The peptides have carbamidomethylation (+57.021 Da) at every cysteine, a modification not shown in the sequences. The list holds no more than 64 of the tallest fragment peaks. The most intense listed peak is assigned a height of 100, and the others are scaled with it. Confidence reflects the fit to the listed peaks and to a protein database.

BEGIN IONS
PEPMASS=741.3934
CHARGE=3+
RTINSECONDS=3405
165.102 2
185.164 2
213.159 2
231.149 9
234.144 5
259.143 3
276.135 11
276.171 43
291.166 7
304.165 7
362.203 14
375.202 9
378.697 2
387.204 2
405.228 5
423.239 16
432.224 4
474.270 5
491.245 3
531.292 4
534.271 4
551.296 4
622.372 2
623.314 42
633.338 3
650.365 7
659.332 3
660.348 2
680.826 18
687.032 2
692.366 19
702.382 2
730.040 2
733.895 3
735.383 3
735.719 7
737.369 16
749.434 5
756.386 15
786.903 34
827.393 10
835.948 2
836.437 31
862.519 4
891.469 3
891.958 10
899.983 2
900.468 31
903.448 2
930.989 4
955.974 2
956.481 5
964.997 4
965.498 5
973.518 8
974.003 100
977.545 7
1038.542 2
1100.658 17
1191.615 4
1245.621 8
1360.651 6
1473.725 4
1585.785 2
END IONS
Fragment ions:
  234.144 y2
  291.166 y3
  362.203 y4
  491.245 y5
  659.332 y7
  756.386 y8
  378.697 y8++
  903.448 y9
  1245.621 y12
  623.314 y12++
  1360.651 y13
  680.826 y13++
  1473.725 y14
  737.369 y14++
  786.903 y15++
  836.437 y16++
  900.468 y17++
  974.003 y18++
  692.366 y19+++
  276.171 b2
  423.239 b3
  551.296 b4
  650.365 b5
  749.434 b6
  862.519 b7
  977.545 b8
  733.895 b12++
  930.989 b16++
  891.469 y17-H2O++
  891.958 y17-NH3++
  964.997 y18-H2O++
  259.143 b2-NH3
  405.228 b3-H2O
  534.271 b4-NH3
  633.338 b5-NH3
  622.372 a5
  735.383 precursor-H2O+++
  735.719 precursor-NH3+++
  185.164 internal VI-CO
  213.159 internal VI
  276.135 internal FQ
  375.202 internal FQV
  474.270 internal FQVV
  965.498 y18-H2O++ 13C
Possible sequences: {"FKFQVVIN[+0.9840]GREFPPAEAGSK": "99%"}
Modified residues: deamidation on N8 | Elemental formula: C103H156N26O29 | Calculated mass: 2221.1532 Da | Intensity explained: 85% | Backbone bonds with an ion: 15 of 19 | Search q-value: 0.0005 | Organism: Homo sapiens | Order not fixed by the main ion series: G9-E11, P14-A15, S19-K20

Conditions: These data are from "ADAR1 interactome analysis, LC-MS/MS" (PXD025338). The analysed material came from Homo sapiens. Experimental condition: strain: HEK-293T; material: cells. Proteins were cut into peptides with trypsin. Precursors were fragmented using HCD; instrument: Q Exactive.